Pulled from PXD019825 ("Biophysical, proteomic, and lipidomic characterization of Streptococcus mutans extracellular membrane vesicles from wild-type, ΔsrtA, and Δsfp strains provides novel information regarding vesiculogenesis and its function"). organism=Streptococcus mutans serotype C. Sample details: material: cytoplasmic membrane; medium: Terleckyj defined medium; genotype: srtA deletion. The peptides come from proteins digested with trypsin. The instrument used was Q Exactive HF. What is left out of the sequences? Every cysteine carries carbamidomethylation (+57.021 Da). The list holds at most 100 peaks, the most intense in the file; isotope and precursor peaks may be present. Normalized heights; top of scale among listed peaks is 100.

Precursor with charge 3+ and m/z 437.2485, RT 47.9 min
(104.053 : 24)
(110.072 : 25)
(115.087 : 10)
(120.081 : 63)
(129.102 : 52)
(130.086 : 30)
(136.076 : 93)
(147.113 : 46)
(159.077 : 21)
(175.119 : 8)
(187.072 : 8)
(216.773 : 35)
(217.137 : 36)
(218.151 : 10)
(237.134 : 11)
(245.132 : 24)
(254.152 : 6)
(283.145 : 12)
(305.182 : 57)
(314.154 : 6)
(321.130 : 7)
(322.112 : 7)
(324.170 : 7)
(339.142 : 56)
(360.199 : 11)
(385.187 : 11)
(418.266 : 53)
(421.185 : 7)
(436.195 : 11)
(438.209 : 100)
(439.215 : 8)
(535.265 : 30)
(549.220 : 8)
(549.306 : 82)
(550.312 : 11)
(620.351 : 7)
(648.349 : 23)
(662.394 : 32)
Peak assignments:
y1 +K	147.113
y2 +A	218.151
y3 +S	305.182
y4 +L	418.266
y5 +M	549.306
y6 +I	662.394
b3 +NSH	339.142
b5 +VP	535.265
b6 +I	648.349
y1-18	129.102
y1-17	130.086
b3-18	321.130
b3-17	322.112
b4-17	421.185
a6	620.351
int SA	159.077
int IM-28	217.137
int HV	237.134
int IM	245.132
int SHV	324.170
imm. M	104.053
imm. H	110.072
y5 isotope	550.312
Peptide call: NSHVPIIMLSAK
Est. probability: 0.99
Modifications: none; Molecular formula: C58H100N16O16S; Calculated monoisotopic mass: 1308.7224 Da; Precursor mass error: +1.0 ppm; Backbone bonds with an ion: 8 of 11; Source protein: Transcriptional regulatory protein WalR (covR, Q93MY4); Protein positions: 70-81; Species: Streptococcus mutans; Order not fixed by the main ion series: N1-H3, V4-P5